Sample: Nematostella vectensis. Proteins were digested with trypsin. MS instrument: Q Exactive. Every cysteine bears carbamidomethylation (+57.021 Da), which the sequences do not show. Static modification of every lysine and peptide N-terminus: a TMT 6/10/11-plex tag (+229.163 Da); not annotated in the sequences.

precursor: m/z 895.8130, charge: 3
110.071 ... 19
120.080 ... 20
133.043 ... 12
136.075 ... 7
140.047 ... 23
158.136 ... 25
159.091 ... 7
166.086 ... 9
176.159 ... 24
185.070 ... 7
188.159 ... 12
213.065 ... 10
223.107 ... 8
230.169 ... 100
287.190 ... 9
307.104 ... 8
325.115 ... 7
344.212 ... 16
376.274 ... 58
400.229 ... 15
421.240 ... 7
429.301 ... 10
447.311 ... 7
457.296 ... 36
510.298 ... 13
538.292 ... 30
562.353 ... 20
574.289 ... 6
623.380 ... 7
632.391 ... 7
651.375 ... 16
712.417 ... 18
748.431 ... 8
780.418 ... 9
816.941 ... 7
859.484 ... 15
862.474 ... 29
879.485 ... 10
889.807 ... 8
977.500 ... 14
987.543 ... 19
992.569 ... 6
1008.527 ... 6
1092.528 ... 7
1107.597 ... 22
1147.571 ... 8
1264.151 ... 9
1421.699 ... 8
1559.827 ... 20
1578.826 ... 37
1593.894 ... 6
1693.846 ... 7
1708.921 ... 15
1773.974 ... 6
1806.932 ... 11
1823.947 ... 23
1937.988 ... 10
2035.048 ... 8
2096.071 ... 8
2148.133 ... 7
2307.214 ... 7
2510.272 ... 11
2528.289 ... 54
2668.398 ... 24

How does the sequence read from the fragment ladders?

The precursor ion (m/z 895.8130, charge 3+) has a neutral mass of 2684.417 Da.

The y ladder begins at 19.018 (water plus a proton) and is read from the C-terminus:
y1 376.274: +357.256 = K(+229.16)
y2 562.353: +186.079 = W
y3 748.431: +186.078 = W
y4 862.474: +114.043 = N
y5 977.500: +115.026 = D
y6 1092.528: +115.028 = D
y8 1578.826: +486.298 = tentatively E + K(+229.16), order unknown
y9 1693.846: +115.020 = D
y10 1806.932: +113.086 = L/I
y12 2035.048: +228.116 = tentatively D + L/I, or E + V, order unknown
y13 2148.133: +113.085 = L/I
Mass difference, last y ion to MH+: 537.29 = a gap that this step does not resolve

b-ion ladder, read starting at the N-terminus, from a single proton (1.007):
b1 287.190: +286.183 = G with the terminal +229.16
b3 538.292: +251.102 = tentatively H + N, order unknown
b4 651.375: +113.083 = L/I
b5 780.418: +129.043 = E
b6 879.485: +99.067 = V
b7 992.569: +113.084 = L/I
b8 1107.597: +115.028 = D
b10 1593.894: +486.297 = tentatively E + K(+229.16), order unknown
b11 1708.921: +115.027 = D
b12 1823.947: +115.026 = D
b13 1937.988: +114.041 = N
Mass difference, last b ion to MH+ minus H2O: 729.43 = a gap that this step does not resolve

Combined: G[251.102 Da]LEVLD[486.297 Da]DDNWWK. These steps give only the mass of each gap. I and L are not distinguished.

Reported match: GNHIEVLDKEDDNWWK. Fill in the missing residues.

251.102: NH, 251.102 by calculation
486.297: K[TMT6plex]E, 486.300 by calculation
Its calculated mass is 2684.417 Da, and the precursor gives 2684.417.

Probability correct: 0.99
Peaks accounted for: 376.274: y1+ | 562.353: y2+ | 748.431: y3+ | 862.474: y4+ | 977.500: y5+ | 1092.528: y6+ | 1578.826: y8+ | 1693.846: y9+ | 1806.932: y10+ | 2035.048: y12+ | 2148.133: y13+ | 287.190: b1+ | 538.292: b3+ | 651.375: b4+ | 780.418: b5+ | 879.485: b6+ | 992.569: b7+ | 1107.597: b8+ | 1593.894: b10+ | 1708.921: b11+ | 1823.947: b12+ | 1937.988: b13+ | 510.298: a3+ | 623.380: a4+ | 889.807: precursor-H2O+++ | 110.071: immonium H | 159.091: immonium W | 230.169: cleaved tag